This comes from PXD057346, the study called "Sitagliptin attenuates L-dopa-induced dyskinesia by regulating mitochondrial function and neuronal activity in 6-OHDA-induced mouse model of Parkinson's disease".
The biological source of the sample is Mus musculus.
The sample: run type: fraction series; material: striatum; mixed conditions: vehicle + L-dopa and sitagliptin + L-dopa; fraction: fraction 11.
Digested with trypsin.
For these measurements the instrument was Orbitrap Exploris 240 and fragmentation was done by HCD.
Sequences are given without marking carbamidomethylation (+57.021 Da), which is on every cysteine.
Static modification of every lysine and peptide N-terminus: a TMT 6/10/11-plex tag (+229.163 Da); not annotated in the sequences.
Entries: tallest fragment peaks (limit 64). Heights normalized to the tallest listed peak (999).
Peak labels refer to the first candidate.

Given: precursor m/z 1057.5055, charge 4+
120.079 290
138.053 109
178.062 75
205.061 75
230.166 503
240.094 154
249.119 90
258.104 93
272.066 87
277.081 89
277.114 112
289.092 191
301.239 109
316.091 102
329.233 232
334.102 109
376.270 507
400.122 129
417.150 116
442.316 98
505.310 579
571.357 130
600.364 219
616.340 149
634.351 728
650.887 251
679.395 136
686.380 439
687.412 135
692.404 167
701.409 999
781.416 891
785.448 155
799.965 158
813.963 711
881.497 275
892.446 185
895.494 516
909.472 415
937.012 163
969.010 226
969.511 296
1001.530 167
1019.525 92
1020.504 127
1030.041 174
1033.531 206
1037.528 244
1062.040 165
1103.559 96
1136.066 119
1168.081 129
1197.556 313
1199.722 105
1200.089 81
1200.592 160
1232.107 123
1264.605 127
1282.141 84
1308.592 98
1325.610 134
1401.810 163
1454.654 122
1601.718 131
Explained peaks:
  120.08 immonium F
  205.06 internal-GM[+15.9949]
  230.17 intact tag
  240.09 internal-EQ-H2O
  249.12 internal-FE-CO
  258.10 internal-EQ
  277.08 internal-M[+15.9949]E
  277.11 internal-FE
  289.09 internal-QC
  301.24 a1
  316.09 internal-M[+15.9949]EG-H2O
  329.23 b1
  334.10 internal-M[+15.9949]EG
  376.27 y1
  417.15 internal-QCQ
  442.32 b2
  505.31 y2
  571.36 b3
  600.36 b7++
  616.34 y3-H2O
  634.35 y3
  650.89 b8++
  686.38 b4
  692.40 b9-H2O++
  701.41 b9++
  781.42 y4
  785.45 b5
  813.96 b11++
  892.45 y5-NH3
  895.49 b12++
  909.47 y5
  969.01 b13++
  969.51 b13++ 13C
  1019.53 y6-H2O
  1020.50 y6-NH3
  1033.53 b14++
  1037.53 y6
  1062.04 b15++
  1197.56 y7
  1199.72 b7
  1308.59 y8-NH3
  1325.61 y8
  1401.81 b9
  1454.65 y9
  1601.72 y10
Putative peptide: VLEDVGKTTPQYM[+15.9949]EGM[+15.9949]EQVFEQCQQFEEK
Estimated probability: 99%
PTMs: oxidation on M13 and oxidation on M16
Chemical formula: C175[13C]12H291N40[15N]3O61S3
Share of listed intensity explained: 82%
Cleavages seen: 23 of 28
Protein match: Protein kinase C and casein kinase substrate in neurons protein 1 (Pacsin1, Q61644)
Order not fixed by the main ion series: G6-K7, P10-Q11, M16-V19